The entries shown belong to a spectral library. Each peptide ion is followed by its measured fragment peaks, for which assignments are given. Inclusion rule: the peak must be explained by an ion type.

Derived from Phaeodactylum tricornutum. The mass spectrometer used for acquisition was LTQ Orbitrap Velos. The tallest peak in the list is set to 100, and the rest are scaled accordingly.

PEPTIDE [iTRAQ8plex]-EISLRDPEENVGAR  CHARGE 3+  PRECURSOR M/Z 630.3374
102.055 9 Imm-E
129.102 7 VG-CO internal
157.097 15 VG internal
158.092 11 y_1-NH3
175.119 35 y_1
227.102 6 PE internal
286.150 6 y_3-NH3
303.179 5 y_3
402.246 5 y_4
434.251 37 b_1
436.217 11 y_8 2+
452.283 9 b_5 2+
452.778 10 b_5 2+ iso1
509.793 96 b_6 2+
516.287 14 y_5
547.333 13 b_2
622.843 14 b_8 2+
624.335 24 precursor-H2O 3+
634.365 14 b_3
645.331 17 y_6
671.839 8 y_12 2+
687.363 27 b_9 2+
728.381 58 y_13 2+
744.384 44 b_10 2+
747.449 5 b_4
822.428 14 b_12 2+
857.949 10 b_13 2+
871.425 100 y_8
986.452 19 y_9
1097.635 5 b_7-H2O
Reliability: firm

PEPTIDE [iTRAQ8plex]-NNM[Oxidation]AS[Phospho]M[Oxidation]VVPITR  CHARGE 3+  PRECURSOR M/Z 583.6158
158.091 2 y_1-NH3
175.119 10 y_1
243.655 15 y_4 2+
259.139 3 y_2-NH3
276.166 6 y_2
305.216 2 cleaved tag
389.249 5 y_3
419.250 9 b_1
469.276 6 y_4-NH3
486.303 100 y_4
533.294 20 b_2
534.305 2 b_2 iso1
585.371 32 y_5
616.330 3 b_3-CH4SO
680.334 8 b_3
684.439 18 y_6
751.365 7 b_4
767.476 3 y_7-CH4SO
820.388 5 b_5-H3PO4
831.475 3 y_7
900.497 4 y_8-H3PO4
967.422 6 b_6-H3PO4
971.536 6 y_9-H3PO4
1066.499 2 b_7-H3PO4
Reliability: firm

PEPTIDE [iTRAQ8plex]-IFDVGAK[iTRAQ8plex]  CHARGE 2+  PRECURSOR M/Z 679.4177
305.214 27 cleaved tag
390.299 16 a_1
418.293 99 b_1
451.314 41 y_1
522.351 14 y_2
537.368 13 a_2
565.359 29 b_2
566.370 4 b_2 iso1
579.373 54 y_3
670.411 7 precursor-H2O 2+
751.458 5 a_4
779.456 30 b_4
793.469 30 y_5
836.479 16 b_5
879.520 5 a_6
907.515 23 b_6
922.523 4 y_6-H2O
940.535 100 y_6
Reliability: firm

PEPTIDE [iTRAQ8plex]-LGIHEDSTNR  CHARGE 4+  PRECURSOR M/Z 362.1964
102.055 2 Imm-E
110.071 55 Imm-H
143.117 15 GI-CO internal
171.112 2 GI internal
175.118 10 y_1
239.113 4 HE-CO internal
249.099 2 HE-H2O internal
251.150 3 IH internal
267.108 9 HE internal
272.135 5 y_2-NH3
289.161 9 y_2
305.208 12 cleaved tag
308.171 10 GIH internal
382.134 4 HED internal
390.208 7 y_3
420.681 5 y_7-H2O 2+
421.177 3 y_7-NH3 2+
429.687 100 y_7 2+
437.210 3 GIHE internal
475.313 2 b_2
477.240 26 y_4
486.230 4 y_8 2+
505.730 3 y_9-H2O 2+
514.740 30 y_9 2+
588.399 2 b_3
592.266 31 y_5
703.297 6 y_6-H2O
721.308 55 y_6
858.366 19 y_7
Reliability: firm

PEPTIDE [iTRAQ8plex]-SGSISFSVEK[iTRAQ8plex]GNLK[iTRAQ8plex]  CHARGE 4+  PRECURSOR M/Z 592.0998
102.055 5 Imm-E
159.113 12 SV-CO internal
183.113 6 SI-H2O internal
187.108 5 SV internal
201.124 5 SI internal
207.113 16 SF-CO internal
217.097 4 SF-H2O internal
229.117 4 VE internal
235.108 8 SF internal
304.129 17 SFS-H2O internal
305.215 10 cleaved tag
322.139 7 SFS internal
392.241 9 b_1
449.261 13 b_2
451.314 61 y_1
508.300 13 a_3
518.284 39 b_3-H2O
536.294 100 b_3
562.344 11 EK[iTRAQ8plex] internal
564.398 29 y_2
575.873 7 y_5-NH3 2+
584.383 36 y_5 2+
619.367 5 EK[iTRAQ8plex]G internal
621.384 10 a_4
631.363 11 b_4-H2O
639.895 9 y_6-H2O 2+
640.389 10 y_6-NH3 2+
648.906 54 y_6 2+
649.375 51 b_4
661.411 4 y_3-NH3
678.443 12 y_3
689.928 4 y_7-NH3 2+
698.439 30 y_7 2+
718.400 58 b_5-H2O
732.942 5 y_8-H2O 2+
733.448 5 y_8-NH3 2+
735.463 40 y_4
736.411 51 b_5
741.956 64 y_8 2+
748.449 7 SVEK[iTRAQ8plex] internal
806.484 5 y_9-H2O 2+
815.488 25 y_9 2+
850.000 9 y_10-H2O 2+
859.006 39 y_10 2+
865.466 7 b_6-H2O
883.478 14 b_6
901.492 8 b_12 2+
952.500 32 b_7-H2O
970.512 18 b_7
Reliability: firm